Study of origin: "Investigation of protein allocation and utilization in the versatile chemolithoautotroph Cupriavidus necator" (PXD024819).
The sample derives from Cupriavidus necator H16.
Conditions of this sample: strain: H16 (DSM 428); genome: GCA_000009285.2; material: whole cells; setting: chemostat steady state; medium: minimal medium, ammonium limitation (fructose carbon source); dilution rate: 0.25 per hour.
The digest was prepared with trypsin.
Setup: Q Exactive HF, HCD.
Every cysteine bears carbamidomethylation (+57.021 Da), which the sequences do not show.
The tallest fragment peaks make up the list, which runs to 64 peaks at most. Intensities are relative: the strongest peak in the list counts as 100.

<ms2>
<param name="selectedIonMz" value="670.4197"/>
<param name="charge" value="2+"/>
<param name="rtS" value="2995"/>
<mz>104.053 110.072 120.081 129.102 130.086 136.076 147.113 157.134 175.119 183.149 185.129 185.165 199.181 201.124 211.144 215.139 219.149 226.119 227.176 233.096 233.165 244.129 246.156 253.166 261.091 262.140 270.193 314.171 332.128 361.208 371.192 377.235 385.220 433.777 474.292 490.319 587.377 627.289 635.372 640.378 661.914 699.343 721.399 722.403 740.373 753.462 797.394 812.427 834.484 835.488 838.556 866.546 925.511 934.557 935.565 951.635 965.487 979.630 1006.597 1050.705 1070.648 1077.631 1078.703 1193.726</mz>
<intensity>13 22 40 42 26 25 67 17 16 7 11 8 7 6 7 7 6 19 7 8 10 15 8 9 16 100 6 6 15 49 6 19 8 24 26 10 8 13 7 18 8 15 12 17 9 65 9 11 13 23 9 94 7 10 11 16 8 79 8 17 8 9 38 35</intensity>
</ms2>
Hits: {"IRDIAALLLVDK": 0.99}
Error: +1.0 ppm | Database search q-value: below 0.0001 | Precursor neutral mass: 1338.825 Da | Order taken from the database: I1-R2, I4-A6
Fragment annotation: [(129.102, "y1-18"), (130.086, "y1-17"), (147.113, "y1"), (157.134, "internal-IA-28"), (185.129, "internal-IA"), (199.181, "internal-LL-28"), (227.176, "internal-LL"), (244.129, "y2-18"), (253.166, "b2-17"), (262.140, "y2"), (270.193, "b2"), (361.208, "y3"), (371.192, "internal-DIAA"), (377.235, "b7^2"), (385.220, "b3"), (433.777, "b8^2"), (474.292, "y4"), (490.319, "b9^2"), (587.377, "y5"), (640.378, "b6"), (753.462, "b7"), (838.556, "a8"), (866.546, "b8"), (951.635, "a9"), (979.630, "b9"), (1050.705, "a10"), (1070.648, "y10"), (1078.703, "b10"), (1193.726, "b11")]